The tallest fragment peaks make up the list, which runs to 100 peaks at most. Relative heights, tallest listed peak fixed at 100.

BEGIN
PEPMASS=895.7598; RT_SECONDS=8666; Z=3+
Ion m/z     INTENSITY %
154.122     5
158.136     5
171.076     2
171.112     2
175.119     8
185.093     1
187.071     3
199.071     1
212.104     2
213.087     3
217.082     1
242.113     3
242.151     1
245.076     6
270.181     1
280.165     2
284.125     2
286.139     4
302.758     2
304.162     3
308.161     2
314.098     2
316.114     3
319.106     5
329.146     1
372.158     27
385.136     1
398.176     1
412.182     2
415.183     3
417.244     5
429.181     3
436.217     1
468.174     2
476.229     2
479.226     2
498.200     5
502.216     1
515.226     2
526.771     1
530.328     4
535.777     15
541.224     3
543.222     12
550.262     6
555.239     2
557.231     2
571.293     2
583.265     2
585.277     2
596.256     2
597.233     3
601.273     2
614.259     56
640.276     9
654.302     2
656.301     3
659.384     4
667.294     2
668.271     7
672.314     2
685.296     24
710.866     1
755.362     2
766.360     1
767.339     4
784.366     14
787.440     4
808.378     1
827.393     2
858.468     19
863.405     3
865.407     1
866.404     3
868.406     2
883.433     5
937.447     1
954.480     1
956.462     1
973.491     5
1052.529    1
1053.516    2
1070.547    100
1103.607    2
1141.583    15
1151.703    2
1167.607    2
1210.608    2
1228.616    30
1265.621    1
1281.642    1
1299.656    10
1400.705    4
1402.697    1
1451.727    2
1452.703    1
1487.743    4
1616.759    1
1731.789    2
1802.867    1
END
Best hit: (pyro)-QLM(ox)GNAAVVADESTASAPDAQEILER (prob. 0.99)
PTMs: cyclisation to pyroglutamate on the N-terminus and oxidation on M3
Chemical formula: C111H181N31O44S
Matched intensity: 83%
Cleavages seen: 21 of 25
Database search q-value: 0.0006
Stretches of unproven order: Q1-M3, A20-E22
Peak assignments:
| m/z | ion |
|---|---|
| 171.112 | internal-AV |
| 175.119 | y1 |
| 185.093 | internal-PD-CO |
| 187.071 | internal-AD |
| 199.071 | internal-ES-H2O |
| 213.087 | internal-PD |
| 217.082 | internal-ES |
| 242.151 | internal-AAV |
| 245.076 | internal-DE |
| 270.181 | internal-AVV |
| 284.125 | internal-APD |
| 286.139 | internal-VAD |
| 304.162 | y2 |
| 308.161 | b3-CH4SO |
| 316.114 | internal-ADE |
| 319.106 | internal-M(ox)GN |
| 329.146 | internal-AQE |
| 372.158 | b3 |
| 412.182 | internal-PDAQ |
| 415.183 | internal-VADE |
| 417.244 | y3 |
| 429.181 | b4 |
| 479.226 | b5-CH4SO |
| 515.226 | a5 |
| 526.771 | y9-H2O^2 |
| 530.328 | y4 |
| 535.777 | y9^2 |
| 541.224 | internal-PDAQE |
| 543.222 | b5 |
| 550.262 | b6-CH4SO |
| 571.293 | y10^2 |
| 596.256 | b6-H2O |
| 597.233 | b6-NH3 |
| 614.259 | b6 |
| 667.294 | b7-H2O |
| 668.271 | b7-NH3 |
| 685.296 | b7 |
| 766.360 | b8-H2O |
| 767.339 | b8-NH3 |
| 784.366 | b8 |
| 858.468 | y7 |
| 866.404 | y16^2 |
| 883.433 | b9 |
| 937.447 | b10-NH3 |
| 954.480 | b10 |
| 956.462 | y8-NH3 |
| 973.491 | y8 |
| 1052.529 | y9-H2O |
| 1053.516 | y9-NH3 |
| 1070.547 | y9 |
| 1141.583 | y10 |
| 1210.608 | y11-H2O |
| 1228.616 | y11 |
| 1281.642 | y12-H2O |
| 1299.656 | y12 |
| 1400.705 | y13 |
| 1487.743 | y14 |
| 1616.759 | y15 |
| 1731.789 | y16 |

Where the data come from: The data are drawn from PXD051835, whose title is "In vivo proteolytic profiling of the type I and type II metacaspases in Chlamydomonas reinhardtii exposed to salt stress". The sample analysed here came from Chlamydomonas reinhardtii. Sample conditions: material: cells; extract: N-terminal peptides enriched by strong cation exchange; mix: wild type (light label) and metacaspase mutant (heavy label). Protein cleavage by trypsin. Measured on Q Exactive HF (HCD).